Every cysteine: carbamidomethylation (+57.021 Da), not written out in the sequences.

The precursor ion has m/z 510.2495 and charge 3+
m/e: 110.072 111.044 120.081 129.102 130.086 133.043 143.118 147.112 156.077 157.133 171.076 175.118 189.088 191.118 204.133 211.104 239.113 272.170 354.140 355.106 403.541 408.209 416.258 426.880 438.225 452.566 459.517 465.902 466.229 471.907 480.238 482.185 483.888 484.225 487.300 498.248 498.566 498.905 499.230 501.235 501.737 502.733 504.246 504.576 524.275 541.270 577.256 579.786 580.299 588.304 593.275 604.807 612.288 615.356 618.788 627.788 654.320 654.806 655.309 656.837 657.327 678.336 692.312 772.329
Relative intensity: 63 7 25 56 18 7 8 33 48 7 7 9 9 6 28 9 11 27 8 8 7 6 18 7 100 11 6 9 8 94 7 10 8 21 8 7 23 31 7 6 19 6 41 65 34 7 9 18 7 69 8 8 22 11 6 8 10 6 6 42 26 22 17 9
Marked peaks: {"y12^3": 438.23, "y13^3": 471.91, "y11^2": 588.30, "p-NH3^3": 504.58, "immonium H": 110.07, "y1-H2O": 129.10, "y12^2": 656.84, "p-H2O^3": 504.25, "y10^2": 524.28, "y1": 147.11, "y2": 204.13, "y11-NH3^2": 579.79, "y1-NH3": 130.09, "b10^2": 577.26, "a2": 189.09, "b3": 354.14, "b11^2": 627.79, "b11-H2O^2": 618.79}
Best candidate: N[+0.9840]THQSGRLEETAGK
Certainty: 0.98
Close rivals: none in contention
Calculated monoisotopic mass: 1527.7277 Da; Precursor error: -0.7 ppm; Bonds covered: 8 of 13; Protein: Zinc finger protein 687 (ZNF687, Q8N1G0); Species: Homo sapiens

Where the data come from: The biological material was derived from Homo sapiens. Experimental condition: strain: U2OS; treatment: hydroxyurea; time: 2 h; extract: His10-SUMO-2 conjugate purification (denaturing). Proteolysis was carried out with trypsin. Acquired with HCD fragmentation.